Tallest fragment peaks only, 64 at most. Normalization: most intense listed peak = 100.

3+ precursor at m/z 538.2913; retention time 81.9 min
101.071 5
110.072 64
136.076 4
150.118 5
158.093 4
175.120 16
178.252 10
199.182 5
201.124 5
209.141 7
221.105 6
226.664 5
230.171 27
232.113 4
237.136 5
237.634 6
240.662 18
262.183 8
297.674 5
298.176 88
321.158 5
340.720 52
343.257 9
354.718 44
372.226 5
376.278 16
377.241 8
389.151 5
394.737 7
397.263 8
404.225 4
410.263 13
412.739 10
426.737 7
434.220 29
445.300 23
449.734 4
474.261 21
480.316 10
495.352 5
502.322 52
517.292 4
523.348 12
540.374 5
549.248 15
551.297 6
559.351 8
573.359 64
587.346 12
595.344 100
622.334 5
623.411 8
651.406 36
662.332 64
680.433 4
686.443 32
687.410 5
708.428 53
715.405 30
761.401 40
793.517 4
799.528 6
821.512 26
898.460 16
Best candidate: [+229.1629]-PM[+15.9949]LQHVLDC[+57.0215]VR
Chance of being right: 95%
Not ruled out: [+229.1629]-P[+15.9949]MLQHVLDC[+57.0215]VR (confidence 5%)
Modified residues: a TMT 6/10/11-plex tag on the N-terminus, oxidation on M2 and carbamidomethylation on C9
Chemical formula: C66[13C]4H118N19[15N]O19S2
Theoretical neutral mass: 1611.8428 Da
Backbone bonds with an ion: 8 of 10
From protein: Bifunctional protein GlmU (glmU, B8FY55)
Neutral mass: 1611.852 Da
Order not shown by the fragments: P1-M2, C9-V10
Fragment assignments (top candidate): 101.071 [imm Q], 110.072 [imm H], 158.093 [y1-NH3], 175.120 [y1], 230.171 [cleaved tag], 389.151 [internal LDC[+57.0215]], 410.263 [b2-CH4SO], 426.737 [b5++], 434.220 [y3], 449.734 [y7++], 474.261 [b2], 523.348 [b3-CH4SO], 549.248 [y4], 559.351 [a3], 587.346 [b3], 651.406 [b4-CH4SO], 662.332 [y5], 687.410 [a4], 715.405 [b4], 761.401 [y6], 898.460 [y7]

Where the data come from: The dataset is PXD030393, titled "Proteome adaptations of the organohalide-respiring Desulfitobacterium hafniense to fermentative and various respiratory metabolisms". The biological material was derived from Desulfitobacterium hafniense DCB-2. Sample details: strain: DCB-2; material: cells; extract: OFF-Gel peptide fraction; fraction: 09. For digestion, trypsin was used. For these measurements the instrument was Orbitrap Fusion Lumos and fragmentation was done by HCD.